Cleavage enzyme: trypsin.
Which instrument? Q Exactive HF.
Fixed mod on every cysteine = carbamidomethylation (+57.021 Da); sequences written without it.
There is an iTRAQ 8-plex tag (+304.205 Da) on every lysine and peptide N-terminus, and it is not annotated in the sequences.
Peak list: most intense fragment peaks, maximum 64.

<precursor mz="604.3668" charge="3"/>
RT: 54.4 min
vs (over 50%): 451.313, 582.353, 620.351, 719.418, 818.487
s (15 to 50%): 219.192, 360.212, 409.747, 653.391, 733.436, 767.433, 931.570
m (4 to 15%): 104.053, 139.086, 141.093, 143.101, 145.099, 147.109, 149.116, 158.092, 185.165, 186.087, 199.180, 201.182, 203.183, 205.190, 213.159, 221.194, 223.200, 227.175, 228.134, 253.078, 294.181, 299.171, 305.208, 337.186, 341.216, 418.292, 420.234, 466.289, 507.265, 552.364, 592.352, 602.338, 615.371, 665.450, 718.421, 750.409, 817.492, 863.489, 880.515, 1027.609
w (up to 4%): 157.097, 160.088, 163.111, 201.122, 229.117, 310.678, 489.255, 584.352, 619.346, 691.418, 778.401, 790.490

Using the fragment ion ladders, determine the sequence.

The 3+ precursor at m/z 604.3668 corresponds to a neutral mass of 1810.079 Da.

The y-ion series, read from the C-terminus, with a start of 19.018 (water plus a proton):
y1 451.313: +432.295 = K(+304.21)
y2 582.353: +131.040 = M
y3 653.391: +71.038 = A
y4 767.433: +114.042 = N
y5 880.515: +113.082 = L/I
Delta mass, final y ion to intact peptide (MH+): 930.57 = a stretch of undetermined residues

The b series goes from the N-terminus, and its starting value is a proton (1.007):
b1 420.234: +419.227 = D with the terminal +304.21
b2 507.265: +87.031 = S
b3 620.351: +113.086 = L/I
b4 719.418: +99.067 = V
b5 818.487: +99.069 = V
b6 931.570: +113.083 = L/I

Answer: the peptide is DSIVVIINAMK, with calculated mass 1810.085 Da. Caveat: nothing in these steps tells L from I.

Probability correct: 99%
Explained peaks:
451.313  y1
582.353  y2
653.391  y3
767.433  y4
880.515  y5
420.234  b1
507.265  b2
620.351  b3
719.418  b4
818.487  b5
931.570  b6
750.409  y4-NH3
863.489  y5-NH3
489.255  b2-H2O
602.338  b3-H2O
592.352  a3
790.490  a5
158.092  internal-NA-CO
185.165  internal-IV-CO
186.087  internal-NA
199.180  internal-II-CO
201.122  internal-SI
213.159  internal-IV
227.175  internal-II
228.134  internal-IN
299.171  internal-INA
341.216  internal-IIN
104.053  Imm-M
305.208  tag ion